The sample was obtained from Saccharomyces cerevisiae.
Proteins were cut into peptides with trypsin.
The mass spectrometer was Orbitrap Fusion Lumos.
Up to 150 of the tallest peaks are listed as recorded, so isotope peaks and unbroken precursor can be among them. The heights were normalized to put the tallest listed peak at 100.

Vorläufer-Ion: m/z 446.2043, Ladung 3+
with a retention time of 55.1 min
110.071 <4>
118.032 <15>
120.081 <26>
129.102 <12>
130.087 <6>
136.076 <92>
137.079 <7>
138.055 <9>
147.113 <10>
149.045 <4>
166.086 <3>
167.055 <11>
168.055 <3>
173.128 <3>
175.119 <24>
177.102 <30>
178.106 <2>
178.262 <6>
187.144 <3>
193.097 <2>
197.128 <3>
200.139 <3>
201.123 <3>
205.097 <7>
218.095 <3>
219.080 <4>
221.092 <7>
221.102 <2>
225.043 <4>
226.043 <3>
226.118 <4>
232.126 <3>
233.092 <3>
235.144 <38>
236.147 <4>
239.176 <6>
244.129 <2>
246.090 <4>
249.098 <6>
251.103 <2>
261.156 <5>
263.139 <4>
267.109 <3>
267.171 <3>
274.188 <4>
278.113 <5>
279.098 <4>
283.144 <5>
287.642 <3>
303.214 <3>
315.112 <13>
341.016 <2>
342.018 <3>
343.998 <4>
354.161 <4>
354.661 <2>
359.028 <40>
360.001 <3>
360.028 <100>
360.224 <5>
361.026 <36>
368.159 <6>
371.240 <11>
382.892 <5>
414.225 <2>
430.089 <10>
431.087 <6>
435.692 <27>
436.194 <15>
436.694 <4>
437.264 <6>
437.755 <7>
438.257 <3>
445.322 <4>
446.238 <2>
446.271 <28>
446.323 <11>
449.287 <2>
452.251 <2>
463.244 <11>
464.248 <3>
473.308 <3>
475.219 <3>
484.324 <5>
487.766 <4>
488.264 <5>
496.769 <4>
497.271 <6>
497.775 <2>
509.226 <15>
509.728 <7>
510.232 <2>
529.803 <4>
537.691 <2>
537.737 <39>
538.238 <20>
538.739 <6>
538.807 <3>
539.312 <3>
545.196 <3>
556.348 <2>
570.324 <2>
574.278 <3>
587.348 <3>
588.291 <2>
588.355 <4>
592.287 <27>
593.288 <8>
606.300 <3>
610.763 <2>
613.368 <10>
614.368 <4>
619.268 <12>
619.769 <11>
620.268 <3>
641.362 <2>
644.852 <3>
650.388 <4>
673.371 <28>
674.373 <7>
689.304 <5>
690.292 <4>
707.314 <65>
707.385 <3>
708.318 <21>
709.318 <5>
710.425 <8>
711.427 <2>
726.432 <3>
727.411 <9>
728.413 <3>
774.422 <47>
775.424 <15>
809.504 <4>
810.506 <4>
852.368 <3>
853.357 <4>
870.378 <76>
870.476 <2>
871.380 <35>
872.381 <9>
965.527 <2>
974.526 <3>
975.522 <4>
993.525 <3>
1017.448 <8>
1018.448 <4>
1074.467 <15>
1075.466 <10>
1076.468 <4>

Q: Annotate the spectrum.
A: 120.081 imm. F, 136.076 imm. Y, 137.079 imm. Y 13C, 175.119 y1, 177.102 GF-28 internal, 178.106 GF-28 internal 13C, 193.097 YG-28 internal, 205.097 GF internal, 221.092 YG internal, 232.126 y3^2, 235.144 a2, 236.147 a2 13C, 251.103 YD-28 internal, 263.139 b2, 279.098 YD internal, 287.642 y4-18^2, 303.214 y2, 354.161 y5^2, 354.661 y5^2 13C, 368.159 YGF internal, 435.692 y6^2, 436.194 y6^2 13C, 436.694 y6^2 13C2, 463.244 y3, 464.248 y3 13C, 509.226 y7^2, 509.728 y7^2 13C, 510.232 y7^2 13C2, 537.737 y8^2, 538.238 y8^2 13C, 538.739 y8^2 13C2, 574.278 y4-18, 592.287 y4, 593.288 y4 13C, 619.268 y9^2, 619.769 y9^2 13C, 620.268 y9^2 13C2, 689.304 y5-18, 690.292 y5-17, 707.314 y5, 708.318 y5 13C, 709.318 y5 13C2, 852.368 y6-18, 853.357 y6-17, 870.378 y6, 871.380 y6 13C, 872.381 y6 13C2, 1017.448 y7, 1018.448 y7 13C, 1074.467 y8, 1075.466 y8 13C, 1076.468 y8 13C2

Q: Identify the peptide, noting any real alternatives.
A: VYGFYDEC(+57.02)KR
Probability correct: 99%